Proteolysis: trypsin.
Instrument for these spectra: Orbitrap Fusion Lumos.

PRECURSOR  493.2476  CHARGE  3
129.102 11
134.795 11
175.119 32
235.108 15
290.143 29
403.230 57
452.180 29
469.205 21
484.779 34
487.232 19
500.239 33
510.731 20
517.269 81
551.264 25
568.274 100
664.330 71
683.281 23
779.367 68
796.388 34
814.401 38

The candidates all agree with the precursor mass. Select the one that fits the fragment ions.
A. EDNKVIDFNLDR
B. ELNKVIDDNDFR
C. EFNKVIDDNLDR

Which one? A, EDNKVIDFNLDR. The number of matched b and y ions is 7 for A, 2 for B and 4 for C.

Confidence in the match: 99%
Peak identities: 568.274 is b5-H2O; 517.269 is y4; 664.330 is y5; 779.367 is y6; 403.230 is y3; 814.401 is b7; 796.388 is b7-H2O; 500.239 is y4-NH3; 175.119 is y1; 290.143 is y2; 469.205 is b4-H2O; 235.108 is b4-H2O++